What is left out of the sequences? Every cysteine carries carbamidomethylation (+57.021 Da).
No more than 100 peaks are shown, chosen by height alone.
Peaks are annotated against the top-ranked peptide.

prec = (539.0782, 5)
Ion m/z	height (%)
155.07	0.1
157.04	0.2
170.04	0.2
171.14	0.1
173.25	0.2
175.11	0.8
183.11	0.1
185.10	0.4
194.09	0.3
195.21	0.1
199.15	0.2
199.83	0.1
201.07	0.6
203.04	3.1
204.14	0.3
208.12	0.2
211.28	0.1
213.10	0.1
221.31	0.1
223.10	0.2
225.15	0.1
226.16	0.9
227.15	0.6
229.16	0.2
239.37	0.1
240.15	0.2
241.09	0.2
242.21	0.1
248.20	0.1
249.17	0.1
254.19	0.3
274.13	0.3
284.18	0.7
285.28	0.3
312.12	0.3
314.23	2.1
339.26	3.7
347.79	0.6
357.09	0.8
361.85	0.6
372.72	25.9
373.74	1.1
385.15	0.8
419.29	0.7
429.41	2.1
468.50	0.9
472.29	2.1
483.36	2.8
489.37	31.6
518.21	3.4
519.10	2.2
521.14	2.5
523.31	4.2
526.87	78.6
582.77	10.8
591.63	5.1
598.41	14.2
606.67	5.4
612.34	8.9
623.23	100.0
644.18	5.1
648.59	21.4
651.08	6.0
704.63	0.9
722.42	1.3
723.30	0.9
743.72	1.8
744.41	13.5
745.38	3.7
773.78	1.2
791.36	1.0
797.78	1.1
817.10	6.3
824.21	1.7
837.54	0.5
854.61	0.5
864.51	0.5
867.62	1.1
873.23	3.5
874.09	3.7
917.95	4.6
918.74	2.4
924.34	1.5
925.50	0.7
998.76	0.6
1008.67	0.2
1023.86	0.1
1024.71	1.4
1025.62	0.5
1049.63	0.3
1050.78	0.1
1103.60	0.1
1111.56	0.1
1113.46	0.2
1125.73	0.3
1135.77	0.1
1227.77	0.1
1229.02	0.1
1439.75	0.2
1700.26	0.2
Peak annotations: 518.21 -> y4, 744.41 -> y6 +PE, 372.72 -> y6^2, 429.41 -> y7^2 +I, 489.37 -> y12^3, 203.04 -> b2 +TT, 917.95 -> b16^2, 612.34 -> b16^3, 314.23 -> y2-18, 745.38 -> y6+i
Proposed sequence: TTVANFK(+8)DILDGK(+8)YDHIPEDAFR(+10)
Confidence: 80%
Alternatives: none close
Neutral mass: 2690.355 Da

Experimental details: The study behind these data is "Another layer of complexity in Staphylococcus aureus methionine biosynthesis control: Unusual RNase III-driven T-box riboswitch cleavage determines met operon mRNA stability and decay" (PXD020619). The specimen is from Staphylococcus aureus subsp. aureus str. Newman. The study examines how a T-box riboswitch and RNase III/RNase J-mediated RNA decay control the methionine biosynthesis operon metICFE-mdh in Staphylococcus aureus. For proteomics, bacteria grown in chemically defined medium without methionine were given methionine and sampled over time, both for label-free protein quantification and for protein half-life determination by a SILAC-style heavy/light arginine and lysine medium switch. Conditions of this sample: strain: Newman; material: cells; medium: chemically defined medium without methionine; treatment: methionine addition after methionine deprivation; dose: 10 mM methionine. Proteins were proteolysed with trypsin. Fragments were measured at unit resolution, so match them within 0.5 m/z.